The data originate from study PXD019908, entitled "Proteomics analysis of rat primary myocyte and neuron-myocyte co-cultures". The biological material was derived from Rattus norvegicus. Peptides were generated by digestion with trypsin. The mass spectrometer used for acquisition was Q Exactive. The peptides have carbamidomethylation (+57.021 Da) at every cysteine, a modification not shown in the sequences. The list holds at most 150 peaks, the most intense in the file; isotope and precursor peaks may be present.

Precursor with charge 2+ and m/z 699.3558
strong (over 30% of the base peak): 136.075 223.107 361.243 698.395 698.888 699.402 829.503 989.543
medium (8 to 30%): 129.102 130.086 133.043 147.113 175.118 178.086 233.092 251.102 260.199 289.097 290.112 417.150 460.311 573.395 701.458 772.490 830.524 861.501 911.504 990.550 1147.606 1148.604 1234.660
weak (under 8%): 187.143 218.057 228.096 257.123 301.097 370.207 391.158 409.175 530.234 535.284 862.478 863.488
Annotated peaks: y1 147.113, y2 260.199, y3 361.243, y4 460.311, y5 573.395, y6 701.458, y7 772.490, y8 829.503, y9 989.543, y11 1147.606, y12 1234.660, b2 251.102, b4 409.175, y1-H2O 129.102, y1-NH3 130.086, b2-H2O 233.092, b3-H2O 290.112, b4-H2O 391.158, a2 223.107, internal-CG 218.057, internal-GAQ 257.123, internal-CGA 289.097, internal-GAQL 370.207, C(cam) immonium 133.043, Y immonium 136.075, y9 13C 990.550, y11 13C 1148.604
Assignment: YSGTCGAQLVTLK
Match confidence: 99%
Not ruled out: none close
Elemental formula: C60H100N16O20S | Calculated mass: 1396.7021 Da | Precursor mass error: -3.6 ppm | Cleavages seen: 11 of 12 | From protein: Lysosome-associated membrane glycoprotein 1 (Lamp1, P14562) | Species: Rattus norvegicus | Order not shown by the fragments: G3-T4